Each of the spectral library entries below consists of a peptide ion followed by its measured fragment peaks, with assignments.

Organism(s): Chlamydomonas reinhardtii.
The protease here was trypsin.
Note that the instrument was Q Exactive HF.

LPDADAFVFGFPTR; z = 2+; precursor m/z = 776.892
BEGIN PEAKS
120.081  11 (immonium F)
123.081  21
136.076  15
160.044  12
169.087  11
175.120  17 (y1)
178.053  37
183.150  14 (a2)
185.093  11 (int PD-28)
210.025  166
213.087  51 (int PD)
284.123  59 (int PDA)
321.267  14
326.172  28 (b3)
356.195  43 (y3-17)
373.221  48 (y3)
379.212  52
399.151  129 (int PDAD)
407.202  22
409.215  13
421.223  37
442.197  20
451.234  11 (int FVFG)
470.191  58 (int PDADA)
512.242  21
520.290  27 (y4)
555.288  18
563.276  18
577.311  115 (y5)
589.263  25
602.311  25
617.257  39 (int PDADAF)
685.326  24
721.808  461
723.789  713
724.379  485 (y6)
724.770  188
739.817  945
741.802  475
743.790  140
757.828  281
758.431  84
823.447  404 (y7)
970.515  561 (y8)
1041.551  653 (y9)
1156.583  555 (y10)
1227.614  303 (y11)
1342.648  1000 (y12)
END PEAKS
Confidence: 99%

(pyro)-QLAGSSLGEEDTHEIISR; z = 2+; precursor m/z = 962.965
BEGIN PEAKS
262.150  19 (y2)
296.160  50 (b3)
325.187  11 (a4)
353.181  81 (b4)
375.234  37 (y3)
422.202  30 (b5-18)
440.213  33 (b5)
488.318  48 (y4)
491.225  42
509.234  39 (b6-18)
617.362  54 (y5)
643.304  29 (y11(2+))
699.846  23 (y12(2+))
754.414  79 (y6)
809.357  20 (b9-17)
855.465  161 (y7)
856.780  28
873.794  11
953.951  12 (precursor-18(2+))
970.493  148 (y8)
1099.541  195 (y9)
1228.580  125 (y10)
1267.593  70 (y11-18)
1285.601  1000 (y11)
1398.679  222 (y12)
1485.695  214
END PEAKS
Confidence: 99%

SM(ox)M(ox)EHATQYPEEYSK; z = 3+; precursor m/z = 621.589
BEGIN PEAKS
101.071  16 (immonium Q)
102.056  11 (immonium E)
110.072  39 (immonium H)
120.081  11
129.103  54 (y1-18)
130.087  20 (y1-17)
133.043  20
136.076  105 (immonium Y)
141.103  13
143.082  13
147.113  23 (y1)
154.051  16
169.097  38
171.077  21 (b2-64)
175.119  66
178.053  45
199.072  76
199.109  22 (y3(2+))
210.025  200
227.104  40
234.146  38 (y2)
240.136  55
242.115  36
257.127  12
269.162  69
270.109  266
276.170  13
294.157  58
301.150  11
311.181  127
312.165  76
323.208  162
324.611  22 (b5(2+))
329.193  44
354.180  17
356.145  152 (int PEE)
366.140  14
369.187  21
376.680  108 (y6(2+))
386.160  15
397.212  112 (y3)
401.647  38 (b7-18(2+))
411.655  14
417.199  16
419.670  17
425.180  27
434.159  17
451.781  38
482.281  37
508.251  45 (y4-18)
510.274  33
519.216  139
526.255  142 (y4)
544.288  177
553.240  39
562.322  65
579.337  911
587.791  99
605.319  369
655.286  187 (y5)
663.424  544
752.349  1000 (y6)
902.551  928
915.424  214 (y7)
END PEAKS
Confidence: 99%

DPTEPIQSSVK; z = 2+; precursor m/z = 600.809
BEGIN PEAKS
110.074  40
129.103  33 (y1-18)
136.076  19
147.113  25 (y1)
158.092  14
169.097  14
171.113  14
175.119  55
178.054  34
185.093  76 (a2)
195.077  16 (b2-18)
197.129  13
200.103  30
209.105  36
210.026  107
211.144  22
213.087  49 (b2)
224.114  20
226.117  23
235.083  60
240.132  21
252.109  414
262.130  18
278.114  44
288.203  16
291.120  36
296.124  144 (b3-18)
310.140  36
314.137  78 (b3)
339.202  98 (int PIQ)
379.723  43 (y7(2+))
384.186  13
400.194  29
407.158  15
421.161  65
425.166  27 (b4-18)
426.236  23 (int PIQS)
438.189  602
442.279  253
445.180  14
450.234  15
478.237  27
485.280  39
495.256  73
513.266  26 (int PIQSS)
515.206  70
521.188  15
531.282  70 (y5-17)
542.215  22
548.305  118 (y5)
555.280  23
582.290  26
591.310  28
594.322  53
643.269  44
661.382  76
672.336  42
679.388  77
742.352  41
758.443  1000 (y7)
801.371  52
869.470  65 (y8-18)
888.410  286
991.529  170
END PEAKS
Confidence: 99%